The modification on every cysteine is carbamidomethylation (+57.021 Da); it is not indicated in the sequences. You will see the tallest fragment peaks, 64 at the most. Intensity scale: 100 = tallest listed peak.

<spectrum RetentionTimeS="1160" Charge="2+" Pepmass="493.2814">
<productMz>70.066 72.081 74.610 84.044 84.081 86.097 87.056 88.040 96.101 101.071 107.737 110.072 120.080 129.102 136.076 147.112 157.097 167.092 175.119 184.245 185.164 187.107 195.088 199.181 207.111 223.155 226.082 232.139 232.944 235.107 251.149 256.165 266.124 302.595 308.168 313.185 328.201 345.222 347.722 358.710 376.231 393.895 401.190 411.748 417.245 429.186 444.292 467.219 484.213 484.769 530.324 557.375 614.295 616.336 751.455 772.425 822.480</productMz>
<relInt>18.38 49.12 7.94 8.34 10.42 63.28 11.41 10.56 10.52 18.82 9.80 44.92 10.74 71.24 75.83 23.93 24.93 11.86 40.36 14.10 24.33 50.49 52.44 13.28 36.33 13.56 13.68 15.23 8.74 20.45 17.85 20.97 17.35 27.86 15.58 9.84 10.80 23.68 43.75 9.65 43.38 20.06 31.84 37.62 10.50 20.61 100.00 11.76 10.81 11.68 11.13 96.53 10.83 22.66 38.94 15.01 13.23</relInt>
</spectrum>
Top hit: YAGHIVIGR - 99%
Modifications: none; Chemical formula: C45H72N14O11; Monoisotopic mass: 984.5505 Da; Bonds covered: 8 of 8; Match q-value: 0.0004; From protein: fumarate reductase (NADH) (ASPBRDRAFT_43079, A0A1L9UJ02); Organism: Aspergillus brasiliensis; Order not fixed by the main ion series: none
Assigned peaks: 72.081: Imm-V, 86.097: Imm-L/I, 110.072: Imm-H, 136.076: Imm-Y, 167.092: GH-CO internal, 175.119: y1, 195.088: GH internal, 207.111: a2, 223.155: HI-CO internal, 232.139: y2, 235.107: b2, 251.149: HI internal, 266.124: AGH internal, 308.168: GHI internal, 328.201: y3-NH3, 345.222: y3, 347.722: y6++, 376.231: y7++, 401.190: a4, 411.748: y8++, 429.186: b4, 444.292: y4, 484.769: prec-NH3++, 557.375: y5, 751.455: y7, 822.480: y8

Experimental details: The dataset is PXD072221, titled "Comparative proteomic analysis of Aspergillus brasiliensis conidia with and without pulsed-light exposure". Origin (species): Aspergillus brasiliensis CBS 101740. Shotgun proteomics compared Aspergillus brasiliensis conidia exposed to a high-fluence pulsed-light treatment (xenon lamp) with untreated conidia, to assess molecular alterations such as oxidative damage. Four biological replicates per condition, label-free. Sample details: strain: CBS 101740; material: conidia; treatment: untreated control; dose: 0 J/cm2. Protease: trypsin. The instrument in this experiment was Q Exactive HF.